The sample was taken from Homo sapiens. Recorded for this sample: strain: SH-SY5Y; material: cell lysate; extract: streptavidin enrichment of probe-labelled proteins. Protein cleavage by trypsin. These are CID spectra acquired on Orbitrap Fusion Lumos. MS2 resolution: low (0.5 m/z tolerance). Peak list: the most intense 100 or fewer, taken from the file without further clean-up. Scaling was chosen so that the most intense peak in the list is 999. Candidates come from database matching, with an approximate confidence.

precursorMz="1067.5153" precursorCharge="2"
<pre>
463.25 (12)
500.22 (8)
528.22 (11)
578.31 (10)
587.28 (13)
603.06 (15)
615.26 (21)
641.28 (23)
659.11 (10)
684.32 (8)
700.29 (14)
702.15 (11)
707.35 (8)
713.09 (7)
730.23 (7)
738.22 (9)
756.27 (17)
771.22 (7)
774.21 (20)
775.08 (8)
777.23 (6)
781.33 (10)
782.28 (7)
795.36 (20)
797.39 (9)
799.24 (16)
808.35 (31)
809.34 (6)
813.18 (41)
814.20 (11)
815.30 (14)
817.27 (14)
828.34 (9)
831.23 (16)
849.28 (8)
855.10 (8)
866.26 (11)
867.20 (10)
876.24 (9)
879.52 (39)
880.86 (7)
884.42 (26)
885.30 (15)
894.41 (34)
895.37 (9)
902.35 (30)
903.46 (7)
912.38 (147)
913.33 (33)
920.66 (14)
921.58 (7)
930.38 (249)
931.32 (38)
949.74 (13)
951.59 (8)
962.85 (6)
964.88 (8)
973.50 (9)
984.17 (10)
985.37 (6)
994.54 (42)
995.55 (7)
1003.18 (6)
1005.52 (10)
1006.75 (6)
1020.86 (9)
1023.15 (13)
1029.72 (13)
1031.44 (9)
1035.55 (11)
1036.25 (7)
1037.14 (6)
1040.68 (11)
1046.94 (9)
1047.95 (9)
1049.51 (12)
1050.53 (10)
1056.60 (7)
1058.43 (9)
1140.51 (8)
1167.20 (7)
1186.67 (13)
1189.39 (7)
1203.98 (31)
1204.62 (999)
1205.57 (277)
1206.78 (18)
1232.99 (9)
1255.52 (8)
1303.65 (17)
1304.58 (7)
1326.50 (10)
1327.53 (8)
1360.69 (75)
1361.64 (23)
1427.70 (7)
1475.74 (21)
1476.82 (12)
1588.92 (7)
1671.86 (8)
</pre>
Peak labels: {"808.35": "y5", "879.52": "y6", "994.54": "y7", "1204.62": "y9", "1360.69": "y11", "1475.74": "y12", "774.21": "b7", "930.38": "b9", "641.28": "b6-H2O", "813.18": "b8-H2O", "912.38": "b9-H2O", "902.35": "a9", "775.08": "b7 13C", "809.34": "y5 13C", "814.20": "b8-H2O 13C", "913.33": "b9-H2O 13C", "931.32": "b9 13C", "995.55": "y7 13C", "1205.57": "y9 13C", "1361.64": "y11 13C", "1476.82": "y12 13C"}
Putative peptide: SLDDDLDGVPLDATEDSK(tmt)
Probability correct: 99%
Runners-up: none found
Monoisotopic mass: 2133.0164 Da
Protein match: U2 snRNP-associated SURP motif-containing protein (U2SURP, O15042)
Species: Homo sapiens